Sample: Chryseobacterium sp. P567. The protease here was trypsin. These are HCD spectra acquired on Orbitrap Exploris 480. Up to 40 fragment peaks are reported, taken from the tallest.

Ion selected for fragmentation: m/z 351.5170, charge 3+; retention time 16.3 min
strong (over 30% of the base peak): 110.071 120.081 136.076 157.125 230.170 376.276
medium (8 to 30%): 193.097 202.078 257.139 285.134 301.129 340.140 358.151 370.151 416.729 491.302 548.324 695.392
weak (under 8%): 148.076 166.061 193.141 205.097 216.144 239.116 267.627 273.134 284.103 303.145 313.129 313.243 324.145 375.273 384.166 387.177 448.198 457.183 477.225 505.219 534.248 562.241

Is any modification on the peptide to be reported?
Yes. The peptide carries the following: a TMT 6/10/11-plex tag on K7.

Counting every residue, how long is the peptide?
7 amino acid residues.

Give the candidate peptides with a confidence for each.
GYHFGDK(tmt)
Confidence in the match: 99%
Alternative assignments: none close

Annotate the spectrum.
m/z 110.071: H immonium
m/z 120.081: F immonium
m/z 136.076: Y immonium
m/z 193.097: a2
m/z 205.097: int. FG
m/z 230.170: whole tag
m/z 257.139: int. HF-CO
m/z 273.134: int. YH-CO
m/z 285.134: int. HF
m/z 301.129: int. YH
m/z 340.140: b3-H2O
m/z 358.151: b3
m/z 376.276: y1
m/z 416.729: y5++
m/z 448.198: int. YHF
m/z 457.183: int. HFGD
m/z 477.225: a4
m/z 491.302: y2
m/z 505.219: b4
m/z 534.248: a5
m/z 548.324: y3
m/z 562.241: b5
m/z 695.392: y4

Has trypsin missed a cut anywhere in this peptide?
None.

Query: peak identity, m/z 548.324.
The m/z 548.324 peak is y3, meaning the last 3 residues (GDK), charge 1+.

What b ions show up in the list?
b3, b4 and b5.